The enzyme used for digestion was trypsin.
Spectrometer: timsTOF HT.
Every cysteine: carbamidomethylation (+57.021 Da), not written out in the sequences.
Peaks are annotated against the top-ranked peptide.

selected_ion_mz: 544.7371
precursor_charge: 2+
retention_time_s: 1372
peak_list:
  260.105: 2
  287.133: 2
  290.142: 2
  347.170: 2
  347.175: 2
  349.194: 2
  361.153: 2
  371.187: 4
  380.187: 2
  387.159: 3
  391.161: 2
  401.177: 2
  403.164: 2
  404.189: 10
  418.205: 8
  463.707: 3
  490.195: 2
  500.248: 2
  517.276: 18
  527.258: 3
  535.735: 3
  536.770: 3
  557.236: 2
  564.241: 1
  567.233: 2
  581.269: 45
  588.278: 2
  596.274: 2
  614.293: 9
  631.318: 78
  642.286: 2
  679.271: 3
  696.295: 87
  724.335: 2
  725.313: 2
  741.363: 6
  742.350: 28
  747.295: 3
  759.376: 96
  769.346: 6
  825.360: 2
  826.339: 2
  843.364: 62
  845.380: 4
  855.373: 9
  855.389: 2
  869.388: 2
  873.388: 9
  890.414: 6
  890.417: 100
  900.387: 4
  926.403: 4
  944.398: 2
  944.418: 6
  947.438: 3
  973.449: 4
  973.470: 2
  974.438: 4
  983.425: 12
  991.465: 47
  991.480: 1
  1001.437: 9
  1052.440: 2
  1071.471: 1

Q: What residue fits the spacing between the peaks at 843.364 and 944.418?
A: Observed difference: 101.054. Matching residue: threonine (T). Residue mass: 101.048.

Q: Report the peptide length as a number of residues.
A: A total of 9 residues.

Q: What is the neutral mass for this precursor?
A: The value is 1087.460 Da, the product of (m/z − 1.00728) and 2.

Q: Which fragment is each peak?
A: 696.295 is y5, 843.364 is y6, 581.269 is y4, 983.425 is y8-H2O, 1001.437 is y8, 418.205 is y3, 944.418 is y7, 926.403 is y7-H2O, 679.271 is y5-NH3, 535.735 is p-H2O 2+, 463.707 is y7-H2O 2+, 287.133 is y2-NH3, 401.177 is y3-NH3, 826.339 is y6-NH3, 825.360 is y6-H2O, 490.195 is b5-H2O, 564.241 is y4-NH3

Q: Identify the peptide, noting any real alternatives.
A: SGTFDYNER, 0.99

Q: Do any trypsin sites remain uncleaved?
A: Zero missed sites.

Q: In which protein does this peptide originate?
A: T9SS C-terminal target domain-containing protein (D1631_17415, A0A3M7TKL3), residues 1350 to 1358; it is shared, with other genes numbering 1.